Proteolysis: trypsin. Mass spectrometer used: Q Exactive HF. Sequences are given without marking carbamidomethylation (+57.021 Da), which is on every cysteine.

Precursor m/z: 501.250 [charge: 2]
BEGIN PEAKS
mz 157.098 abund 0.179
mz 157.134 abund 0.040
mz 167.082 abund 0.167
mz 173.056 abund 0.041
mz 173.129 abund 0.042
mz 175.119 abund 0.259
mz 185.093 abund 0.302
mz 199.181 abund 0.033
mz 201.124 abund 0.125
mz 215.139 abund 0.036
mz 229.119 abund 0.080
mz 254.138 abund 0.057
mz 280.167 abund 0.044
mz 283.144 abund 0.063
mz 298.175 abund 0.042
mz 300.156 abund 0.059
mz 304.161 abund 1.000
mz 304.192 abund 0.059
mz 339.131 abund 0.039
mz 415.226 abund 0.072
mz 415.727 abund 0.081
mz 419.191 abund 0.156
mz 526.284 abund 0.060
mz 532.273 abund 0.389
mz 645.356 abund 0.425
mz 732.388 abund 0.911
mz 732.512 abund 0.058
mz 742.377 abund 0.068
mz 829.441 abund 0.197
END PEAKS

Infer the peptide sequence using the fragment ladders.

The neutral mass calculated from the precursor m/z 501.250 and charge 2+ is 1000.485 Da.

Stepping through the y ions from the C-terminus, beginning from water plus a proton (19.018):
y1 175.119: +156.101 = R
y2 304.161: +129.042 = E
y3 419.191: +115.030 = D
y4 532.273: +113.082 = L/I
y5 645.356: +113.083 = L/I
y6 732.388: +87.032 = S
y7 829.441: +97.053 = P
Last y ion to whole peptide (MH+): 172.05 = perhaps D + G (order unknown)

Putting the steps together: [172.05]PSLLDER. This is not a full sequence. L = Leu or Ile.

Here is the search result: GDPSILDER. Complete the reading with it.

GD accounts for the 172.05 gap (calc. 172.048).
The whole peptide comes to 1000.483 Da, against 1000.485 measured.

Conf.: firm, 99%
Ions assigned: y1 at 175.119; y2 at 304.161; y3 at 419.191; y4 at 532.273; y5 at 645.356; y6 at 732.388; y7 at 829.441; y7²⁺ at 415.226; b2 at 173.056; b4-H2O at 339.131; int. PS-CO at 157.098; int. PS-H2O at 167.082; int. SI-CO at 173.129; int. PS at 185.093; int. SI at 201.124; int. LD at 229.119; int. PSI-H2O at 280.167; int. PSI at 298.175; int. PSILD at 526.284